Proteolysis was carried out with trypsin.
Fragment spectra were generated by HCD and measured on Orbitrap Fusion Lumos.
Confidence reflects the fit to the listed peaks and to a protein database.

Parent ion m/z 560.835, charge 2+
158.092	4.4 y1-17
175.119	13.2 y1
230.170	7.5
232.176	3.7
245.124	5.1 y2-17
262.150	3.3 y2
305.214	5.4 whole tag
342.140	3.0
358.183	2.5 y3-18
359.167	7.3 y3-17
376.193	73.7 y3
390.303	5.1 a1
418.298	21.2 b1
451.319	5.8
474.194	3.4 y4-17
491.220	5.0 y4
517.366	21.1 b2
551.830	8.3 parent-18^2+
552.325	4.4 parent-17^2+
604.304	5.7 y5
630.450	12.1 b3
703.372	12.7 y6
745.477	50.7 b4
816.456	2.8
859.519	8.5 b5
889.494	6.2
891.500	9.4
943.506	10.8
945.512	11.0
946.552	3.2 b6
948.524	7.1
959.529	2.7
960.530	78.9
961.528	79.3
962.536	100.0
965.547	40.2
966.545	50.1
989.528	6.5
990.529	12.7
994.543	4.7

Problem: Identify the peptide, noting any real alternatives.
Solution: [TMTpro]-LVLDNSR (very high)

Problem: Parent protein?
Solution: UPF0711 protein C18orf21 (C18orf21, Q32NC0), residues 50 to 56; it is shared, with other genes numbering 1.

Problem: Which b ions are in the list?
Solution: b1, b2, b3, b4, b5 and b6.

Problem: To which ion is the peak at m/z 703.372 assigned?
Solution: For m/z 703.372, the assignment is y6: the last 6 residues (VLDNSR), charge 1+.